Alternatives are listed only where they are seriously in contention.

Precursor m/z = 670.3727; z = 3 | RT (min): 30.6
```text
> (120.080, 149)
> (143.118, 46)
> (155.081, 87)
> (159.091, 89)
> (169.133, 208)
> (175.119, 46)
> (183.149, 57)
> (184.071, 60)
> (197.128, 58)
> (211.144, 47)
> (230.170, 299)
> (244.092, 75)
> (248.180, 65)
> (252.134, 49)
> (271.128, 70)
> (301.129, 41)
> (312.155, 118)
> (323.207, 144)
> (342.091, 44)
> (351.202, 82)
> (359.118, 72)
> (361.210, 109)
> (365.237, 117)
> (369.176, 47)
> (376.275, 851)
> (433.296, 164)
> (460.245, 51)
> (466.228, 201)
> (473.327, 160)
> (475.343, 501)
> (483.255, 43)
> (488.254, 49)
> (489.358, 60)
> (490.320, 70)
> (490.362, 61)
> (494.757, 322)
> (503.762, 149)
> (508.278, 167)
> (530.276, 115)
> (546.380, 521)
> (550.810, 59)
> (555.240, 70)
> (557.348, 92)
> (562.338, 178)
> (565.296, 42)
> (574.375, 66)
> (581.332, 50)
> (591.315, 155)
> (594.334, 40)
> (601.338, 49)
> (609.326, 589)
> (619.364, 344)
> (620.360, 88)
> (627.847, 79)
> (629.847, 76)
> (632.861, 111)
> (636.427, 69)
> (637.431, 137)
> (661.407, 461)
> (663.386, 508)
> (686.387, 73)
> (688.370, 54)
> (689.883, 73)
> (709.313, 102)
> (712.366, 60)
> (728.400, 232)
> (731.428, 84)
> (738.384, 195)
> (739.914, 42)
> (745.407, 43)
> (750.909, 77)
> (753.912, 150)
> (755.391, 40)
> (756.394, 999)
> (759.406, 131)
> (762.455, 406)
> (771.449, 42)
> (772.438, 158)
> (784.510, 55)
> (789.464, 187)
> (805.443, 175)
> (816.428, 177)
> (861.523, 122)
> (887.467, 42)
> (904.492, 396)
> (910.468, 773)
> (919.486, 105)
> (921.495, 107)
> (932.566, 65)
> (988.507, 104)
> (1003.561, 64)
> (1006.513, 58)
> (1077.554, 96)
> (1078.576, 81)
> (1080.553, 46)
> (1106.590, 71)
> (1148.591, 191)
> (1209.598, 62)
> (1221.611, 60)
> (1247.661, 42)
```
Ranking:
1) [+229.1629]-FLEWNSAAVVTE[+57.0215]K[+229.1629] (90%)
Elemental formula: C87[13C]8H147N19[15N]2O26; Bond coverage: 11 of 12; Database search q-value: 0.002; Taxon: Chaetomium thermophilum; Observed mass: 2008.096 Da; Residues the ladder does not order: F1-L2
Interpreted peaks: 376.275 is y1 | 663.386 is y3 | 762.455 is y4 | 619.364 is b3 | 230.170 is tag ion | 1148.591 is b8 | 562.338 is y2 | 805.443 is b4 | 120.080 is immonium F | 861.523 is y5 | 919.486 is b5 | 988.507 is b6-H2O | 1077.554 is b7 | 159.091 is immonium W | 490.320 is b2 | 932.566 is y6 | 1006.513 is b6 | 1247.661 is b9

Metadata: Origin (species): Thermochaetoides thermophila. Sample conditions: strain: CGMCC 3.17990; material: mycelium; medium: CCM medium; time: 3 days growth; temperature: 30, 50 and 55 °C mixed in one TMT set; fraction: 8. Digestion: trypsin. Recorded with HCD fragmentation (instrument: Q Exactive Plus).